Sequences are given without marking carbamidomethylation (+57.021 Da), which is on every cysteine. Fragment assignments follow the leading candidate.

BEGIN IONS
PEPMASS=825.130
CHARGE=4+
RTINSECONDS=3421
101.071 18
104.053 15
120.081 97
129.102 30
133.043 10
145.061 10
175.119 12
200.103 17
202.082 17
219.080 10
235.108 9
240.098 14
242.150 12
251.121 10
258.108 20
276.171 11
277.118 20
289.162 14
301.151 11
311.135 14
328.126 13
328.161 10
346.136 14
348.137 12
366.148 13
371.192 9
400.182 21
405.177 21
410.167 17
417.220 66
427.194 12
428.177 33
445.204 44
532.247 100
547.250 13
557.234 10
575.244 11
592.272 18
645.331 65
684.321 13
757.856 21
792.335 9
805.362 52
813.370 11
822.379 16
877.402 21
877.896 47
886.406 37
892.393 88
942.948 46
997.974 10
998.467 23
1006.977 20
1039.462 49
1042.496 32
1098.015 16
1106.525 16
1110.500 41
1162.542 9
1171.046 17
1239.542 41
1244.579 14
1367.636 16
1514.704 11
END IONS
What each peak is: 175.119 -> y1, 289.162 -> y2, 417.220 -> y3, 532.247 -> y4, 645.331 -> y5, 805.362 -> y6, 892.393 -> y7, 1039.462 -> y8, 1110.500 -> y9, 1239.542 -> y10, 1367.636 -> y11, 684.321 -> y11^2, 1514.704 -> y12, 757.856 -> y12^2, 822.379 -> y13^2, 886.406 -> y14^2, 942.948 -> y15^2, 1006.977 -> y16^2, 1042.496 -> y17^2, 1106.525 -> y18^2, 1171.046 -> y19^2, 1244.579 -> y20^2, 145.061 -> b2, 346.136 -> b4, 445.204 -> b5, 592.272 -> b6, 813.370 -> y13-18^2, 877.402 -> y14-18^2, 877.896 -> y14-17^2, 997.974 -> y16-18^2, 998.467 -> y16-17^2, 1098.015 -> y18-17^2, 1162.542 -> y19-17^2, 328.126 -> b4-18, 427.194 -> b5-18, 428.177 -> b5-17, 575.244 -> b6-17, 792.335 -> b8-18, 200.103 -> internal QA, 202.082 -> internal SN, 219.080 -> internal SM, 235.108 -> internal FS, 240.098 -> internal EQ-18, 242.150 -> internal QI, 258.108 -> internal EQ, 276.171 -> internal FK, 277.118 -> internal FE, 301.151 -> internal SNV, 328.161 -> internal QAQ, 348.137 -> internal FSM-18, 366.148 -> internal FSM, 371.192 -> internal IQE, 405.177 -> internal FEQ, 101.071 -> imm Q, 104.053 -> imm M, 120.081 -> imm F, 133.043 -> imm C(cam)
Assignment: GSSNVFSMFEQAQIQEFKEAFSCIDQNR
Certainty: 99%
Chemical formula: C142H213N39O48S2
Bond coverage: 24 of 27
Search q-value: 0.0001
Source protein: Myosin regulatory light chain 2, atrial isoform (MYL7, Q01449)
Position in protein: 21-48
Species: Homo sapiens
Residues the ladder does not order: G1-S2, S3-N4, S7-M8

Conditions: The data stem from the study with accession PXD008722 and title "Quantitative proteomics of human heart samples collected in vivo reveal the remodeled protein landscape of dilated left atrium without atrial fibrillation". The sample was taken from Homo sapiens. Recorded for this sample: material: right atrium biopsy; clinical group: mitral valve regurgitation; fraction: 5. Digestion of the proteins employed trypsin. MS/MS on Q Exactive, fragmentation by HCD.